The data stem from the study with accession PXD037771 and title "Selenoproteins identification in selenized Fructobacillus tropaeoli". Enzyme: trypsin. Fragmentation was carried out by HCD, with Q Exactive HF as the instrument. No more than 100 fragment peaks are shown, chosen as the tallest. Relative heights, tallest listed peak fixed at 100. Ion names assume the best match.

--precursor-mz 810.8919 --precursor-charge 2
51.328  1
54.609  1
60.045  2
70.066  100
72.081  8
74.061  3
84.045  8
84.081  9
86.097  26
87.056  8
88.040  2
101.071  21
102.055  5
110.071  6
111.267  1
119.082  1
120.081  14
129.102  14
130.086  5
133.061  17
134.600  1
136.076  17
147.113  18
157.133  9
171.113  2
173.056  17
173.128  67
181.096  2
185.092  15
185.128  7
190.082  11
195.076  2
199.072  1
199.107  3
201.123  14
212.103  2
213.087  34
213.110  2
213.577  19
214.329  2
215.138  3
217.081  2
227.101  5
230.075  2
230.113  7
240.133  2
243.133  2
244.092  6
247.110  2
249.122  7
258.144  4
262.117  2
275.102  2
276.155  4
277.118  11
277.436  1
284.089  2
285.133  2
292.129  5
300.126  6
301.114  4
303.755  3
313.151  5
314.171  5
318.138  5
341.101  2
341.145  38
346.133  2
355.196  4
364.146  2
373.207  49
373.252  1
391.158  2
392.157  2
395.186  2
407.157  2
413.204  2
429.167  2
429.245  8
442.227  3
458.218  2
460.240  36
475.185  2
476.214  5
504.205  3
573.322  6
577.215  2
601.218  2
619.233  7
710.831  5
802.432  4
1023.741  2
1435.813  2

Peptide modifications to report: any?
No, nothing to report.

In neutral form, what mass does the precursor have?
Result 1619.769 Da; calc: (m/z − 1.00728) × 2.

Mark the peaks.
y1 +K = 147.113 | y2 +E = 276.155 | y3 +P = 373.207 | y4 +S = 460.240 | y5 +I = 573.322 | y7 +TQ = 802.432 | y12²⁺ = 710.831 | b2 +SL = 201.123 | b4 +PD = 413.204 | y1-H2O = 129.102 | y1-NH3 = 130.086 | y2-H2O = 258.144 | y3-H2O = 355.196 | y4-H2O = 442.227 | b4-H2O = 395.186 | a1 = 60.045 | a2 = 173.128 | internal-SP = 185.092 | internal-DT-H2O = 199.072 | internal-PE-CO = 199.107 | internal-TQ-H2O = 212.103 | internal-PD = 213.087 | internal-DT = 217.081 | internal-PE = 227.101 | internal-TQ = 230.113 | internal-DQ = 244.092 | internal-QY = 292.129 | internal-PDQ = 341.145 | internal-DQY = 407.157 | internal-PDQY = 504.205 | internal-PDQYD = 619.233 | immonium P = 70.066 | immonium T = 74.061 | immonium E-H2O = 84.045 | immonium K-NH3 = 84.081 | immonium L/I = 86.097 | immonium D = 88.040 | immonium Q = 101.071 | immonium E = 102.055 | immonium Y = 136.076

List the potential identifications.
SLPDQYDTQISPEK
Estimated probability: 0.99

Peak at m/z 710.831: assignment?
m/z 710.831 represents y12²⁺, namely the last 12 residues (PDQYDTQISPEK), charge 2+.

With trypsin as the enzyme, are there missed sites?
No site was missed.